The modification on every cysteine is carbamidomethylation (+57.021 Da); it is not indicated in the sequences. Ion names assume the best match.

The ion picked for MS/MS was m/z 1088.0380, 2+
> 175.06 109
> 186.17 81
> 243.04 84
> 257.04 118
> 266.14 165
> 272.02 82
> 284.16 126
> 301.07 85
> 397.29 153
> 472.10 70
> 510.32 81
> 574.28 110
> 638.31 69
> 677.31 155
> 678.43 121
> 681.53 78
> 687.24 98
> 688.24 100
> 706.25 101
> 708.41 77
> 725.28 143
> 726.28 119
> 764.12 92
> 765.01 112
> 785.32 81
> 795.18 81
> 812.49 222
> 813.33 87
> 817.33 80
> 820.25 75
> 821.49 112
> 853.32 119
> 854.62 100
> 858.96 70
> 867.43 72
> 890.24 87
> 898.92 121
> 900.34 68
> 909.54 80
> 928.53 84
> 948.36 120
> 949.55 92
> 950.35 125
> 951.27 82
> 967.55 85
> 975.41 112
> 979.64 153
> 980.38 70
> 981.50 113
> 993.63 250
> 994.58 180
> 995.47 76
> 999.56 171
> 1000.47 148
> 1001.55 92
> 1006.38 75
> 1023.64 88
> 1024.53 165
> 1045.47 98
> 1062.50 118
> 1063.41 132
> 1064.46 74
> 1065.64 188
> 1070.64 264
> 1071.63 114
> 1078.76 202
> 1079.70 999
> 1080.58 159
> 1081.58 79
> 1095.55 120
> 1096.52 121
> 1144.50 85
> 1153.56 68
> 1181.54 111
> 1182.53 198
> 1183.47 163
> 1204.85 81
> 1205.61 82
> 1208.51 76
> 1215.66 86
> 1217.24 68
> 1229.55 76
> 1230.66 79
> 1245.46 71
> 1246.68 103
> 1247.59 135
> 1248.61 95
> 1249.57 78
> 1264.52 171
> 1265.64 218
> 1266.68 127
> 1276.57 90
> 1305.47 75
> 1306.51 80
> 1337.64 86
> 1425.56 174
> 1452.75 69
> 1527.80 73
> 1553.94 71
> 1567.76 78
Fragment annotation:
284.16: y2
397.29: y3
510.32: y4
638.31: y5
725.28: y6
853.32: y7
981.50: y8
1095.55: y9
1208.51: y10
1337.64: y11
1452.75: y12
1567.76: y13
472.10: b4
266.14: y2-H2O
708.41: y6-NH3
706.25: b6-NH3
820.25: b7-H2O
821.49: b7-NH3
950.35: b8-NH3
1062.50: b9-H2O
1063.41: b9-NH3
1305.47: b11-NH3
967.55: b8 or y16^2
951.27: b8-NH3 M+1
1064.46: b9-NH3 M+1
Suggested sequence: QLDDK(+8)DDEINQQSQLIEK(+8) (confidence 0.99)
Elemental formula: C77[13C]12H147N21[15N]4O37 | Monoisotopic mass: 2174.0674 Da | Precursor error: -2.7 ppm | Share of listed intensity explained: 21% | Taxon: Homo sapiens | Residues the ladder does not order: Q1-D4, E17-K18

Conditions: The sample is from Homo sapiens. Human Hsp90β phosphorylation at two linker serines was measured in cultured cell lines by targeted mass spectrometry, and compared across stresses, drugs and cellular compartments. Wild type and a non-phosphorylatable double alanine mutant were also compared for interacting proteins. Instrument of acquisition: Orbitrap Fusion. Fragment m/z values are accurate only to about 0.5.